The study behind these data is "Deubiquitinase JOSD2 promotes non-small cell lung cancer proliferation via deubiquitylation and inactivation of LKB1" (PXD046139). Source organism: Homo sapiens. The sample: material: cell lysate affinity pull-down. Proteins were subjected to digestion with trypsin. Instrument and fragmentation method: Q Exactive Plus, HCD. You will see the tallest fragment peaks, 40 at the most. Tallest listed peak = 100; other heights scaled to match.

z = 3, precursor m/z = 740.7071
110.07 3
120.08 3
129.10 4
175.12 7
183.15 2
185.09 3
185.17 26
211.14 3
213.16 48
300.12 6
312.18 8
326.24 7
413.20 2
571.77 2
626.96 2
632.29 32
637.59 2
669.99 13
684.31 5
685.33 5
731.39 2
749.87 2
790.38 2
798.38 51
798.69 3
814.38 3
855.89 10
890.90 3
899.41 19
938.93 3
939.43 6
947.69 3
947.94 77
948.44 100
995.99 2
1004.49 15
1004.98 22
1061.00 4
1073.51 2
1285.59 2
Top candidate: VLLPSDPVQEGRDEFPEHR - high, 99%
Calculated monoisotopic mass: 2219.0971 Da
Intensity explained: 88%
Cleavages seen: 9 of 18
What each peak is:
m/z 110.07: Imm-H
m/z 120.08: Imm-F
m/z 175.12: y(1)
m/z 183.15: int. LP-CO
m/z 185.09: int. PS
m/z 185.17: a(2)
m/z 211.14: int. LP
m/z 213.16: b(2)
m/z 300.12: int. PSD
m/z 312.18: y(2)
m/z 326.24: b(3)
m/z 413.20: int. LPSD
m/z 571.77: y(9)++
m/z 632.29: y(16)+++
m/z 669.99: y(17)+++
m/z 798.38: y(13)++
m/z 814.38: y(6)
m/z 855.89: y(14)++
m/z 890.90: y(15)-NH3++
m/z 899.41: y(15)++
m/z 938.93: y(16)-H2O++
m/z 939.43: y(16)-NH3++
m/z 947.94: y(16)++
m/z 948.44: y(16)++ M+1
m/z 1004.49: y(17)++